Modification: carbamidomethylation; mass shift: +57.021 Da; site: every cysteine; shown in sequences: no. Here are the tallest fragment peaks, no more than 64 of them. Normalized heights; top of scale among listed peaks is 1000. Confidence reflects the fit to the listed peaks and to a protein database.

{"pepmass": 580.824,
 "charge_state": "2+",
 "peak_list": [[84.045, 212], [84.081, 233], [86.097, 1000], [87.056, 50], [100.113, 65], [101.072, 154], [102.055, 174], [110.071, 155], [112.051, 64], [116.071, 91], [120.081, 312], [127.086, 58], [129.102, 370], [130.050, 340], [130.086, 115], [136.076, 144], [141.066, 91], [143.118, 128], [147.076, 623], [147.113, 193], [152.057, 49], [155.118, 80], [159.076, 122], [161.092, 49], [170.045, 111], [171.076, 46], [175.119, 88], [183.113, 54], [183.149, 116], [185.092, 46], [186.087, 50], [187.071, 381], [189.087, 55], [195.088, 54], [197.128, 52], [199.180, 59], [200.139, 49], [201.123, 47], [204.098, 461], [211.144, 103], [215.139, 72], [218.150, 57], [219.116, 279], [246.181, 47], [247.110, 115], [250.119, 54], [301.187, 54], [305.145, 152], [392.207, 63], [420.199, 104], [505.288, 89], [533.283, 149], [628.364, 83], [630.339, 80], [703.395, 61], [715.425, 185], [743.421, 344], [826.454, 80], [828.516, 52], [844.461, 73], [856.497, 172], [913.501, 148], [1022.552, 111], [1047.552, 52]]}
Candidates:
#1 LPANHPLLTGQ - 99%
PTMs: none
Calculated mass: 1159.6350 Da
Matched intensity: 58%
Backbone bonds with an ion: 8 of 10
Species: Mus musculus
Neutral mass: 1159.633 Da
Order not fixed by the main ion series: A3-H5
Fragment annotation:
86.097: immonium L/I
147.076: y1
204.098: y2
187.071: y2-NH3
743.421: b7
130.050: y1-NH3
84.045: immonium Q-NH3
715.425: a7
856.497: b8
110.071: immonium H
101.072: immonium Q
305.145: y3
533.283: b5
159.076: int(TG)
183.149: a2
420.199: int(PANH)
211.144: b2
141.066: int(TG-H2O)
505.288: a5
628.364: y6
630.339: b6
215.139: int(LT)
1047.552: y10
197.128: int(LT-H2O)
87.056: immonium N
186.087: y2-H2O

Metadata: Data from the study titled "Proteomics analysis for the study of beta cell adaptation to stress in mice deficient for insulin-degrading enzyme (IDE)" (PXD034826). Sample source (organism): Mus musculus. Islets (~100 per mouse) lysed in RIPA, ethanol-precipitated, reduced/alkylated (TCEP/CAA), trypsin digested; nanoLC on 50 cm C18 column, 180 min gradient, Q Exactive Plus, top-10 data-dependent HCD, triplicate injections. Experimental condition: strain: NOD; material: pancreatic islets. Digestion was done with trypsin. Charge deconvolution was applied to those fragments whose charge was readable.